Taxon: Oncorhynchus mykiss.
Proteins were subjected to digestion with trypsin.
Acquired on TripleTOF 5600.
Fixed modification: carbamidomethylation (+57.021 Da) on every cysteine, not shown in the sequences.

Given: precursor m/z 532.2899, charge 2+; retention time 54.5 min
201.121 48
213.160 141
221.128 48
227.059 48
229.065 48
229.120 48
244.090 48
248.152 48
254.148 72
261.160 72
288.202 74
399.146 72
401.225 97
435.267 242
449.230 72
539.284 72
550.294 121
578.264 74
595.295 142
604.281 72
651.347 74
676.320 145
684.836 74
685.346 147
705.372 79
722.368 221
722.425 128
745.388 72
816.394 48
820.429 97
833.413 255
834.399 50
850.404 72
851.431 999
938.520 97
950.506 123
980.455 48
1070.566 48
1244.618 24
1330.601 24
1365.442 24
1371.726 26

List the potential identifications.
LVEATDFIR
Chance of being right: 99%

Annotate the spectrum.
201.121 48 int. VE-CO
213.160 141 b2
221.128 48 n/a
227.059 48 n/a
229.065 48 n/a
229.120 48 int. VE
244.090 48 n/a
248.152 48 n/a
254.148 72 n/a
261.160 72 int. FI
288.202 74 y2
399.146 72 n/a
401.225 97 n/a
435.267 242 y3
449.230 72 n/a
539.284 72 n/a
550.294 121 y4
578.264 74 n/a
595.295 142 n/a
604.281 72 n/a
651.347 74 y5
676.320 145 n/a
684.836 74 n/a
685.346 147 n/a
705.372 79 n/a
722.368 221 n/a
722.425 128 n/a
745.388 72 n/a
816.394 48 n/a
820.429 97 n/a
833.413 255 y7-H2O
834.399 50 y7-NH3
850.404 72 n/a
851.431 999 y7
938.520 97 n/a
950.506 123 y8
980.455 48 n/a
1070.566 48 n/a
1244.618 24 n/a
1330.601 24 n/a
1365.442 24 n/a
1371.726 26 n/a

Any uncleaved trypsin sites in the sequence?
There are none.

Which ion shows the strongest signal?
m/z 851.431, ion y7, the last 7 residues (EATDFIR), charge 1+.

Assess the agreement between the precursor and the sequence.
Calc. m/z 532.2928, error -5.4 ppm.